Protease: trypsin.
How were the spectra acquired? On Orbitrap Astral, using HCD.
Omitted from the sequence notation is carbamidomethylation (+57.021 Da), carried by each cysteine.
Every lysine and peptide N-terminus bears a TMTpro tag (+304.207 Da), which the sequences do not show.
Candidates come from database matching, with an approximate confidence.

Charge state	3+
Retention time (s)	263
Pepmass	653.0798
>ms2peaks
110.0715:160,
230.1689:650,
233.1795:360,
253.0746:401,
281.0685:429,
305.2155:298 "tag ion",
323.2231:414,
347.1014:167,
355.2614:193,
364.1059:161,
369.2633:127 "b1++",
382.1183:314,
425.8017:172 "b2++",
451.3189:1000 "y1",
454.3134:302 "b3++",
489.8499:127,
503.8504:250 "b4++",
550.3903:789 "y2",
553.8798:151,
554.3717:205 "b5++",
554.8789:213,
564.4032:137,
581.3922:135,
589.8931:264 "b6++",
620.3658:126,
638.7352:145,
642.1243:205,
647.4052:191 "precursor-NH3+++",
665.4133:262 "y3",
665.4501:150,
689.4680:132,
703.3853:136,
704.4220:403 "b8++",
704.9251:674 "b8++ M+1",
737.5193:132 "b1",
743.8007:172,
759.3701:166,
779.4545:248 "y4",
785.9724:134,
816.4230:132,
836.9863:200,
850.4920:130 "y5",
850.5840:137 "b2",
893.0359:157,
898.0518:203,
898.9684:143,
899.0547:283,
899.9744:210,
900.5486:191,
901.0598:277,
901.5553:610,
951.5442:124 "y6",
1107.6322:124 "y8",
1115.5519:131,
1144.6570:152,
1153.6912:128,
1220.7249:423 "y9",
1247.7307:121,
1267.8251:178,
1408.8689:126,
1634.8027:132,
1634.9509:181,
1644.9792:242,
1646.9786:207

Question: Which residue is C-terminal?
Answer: K, lysine.

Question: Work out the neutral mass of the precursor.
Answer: Result 1956.218 Da; calc: (m/z − 1.00728) × 3.

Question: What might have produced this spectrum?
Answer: KLGVTANDVK - near certain, 99%

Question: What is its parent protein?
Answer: Malate dehydrogenase, cytoplasmic (MDH1, P40925), residues 170 to 179.

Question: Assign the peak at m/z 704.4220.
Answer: Ion b8++ is the peak at m/z 704.4220: the first 8 residues (KLGVTAND), charge 2+.

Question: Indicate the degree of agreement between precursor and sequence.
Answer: Taking 653.0803 as the calculated m/z, the error equals -0.7 ppm.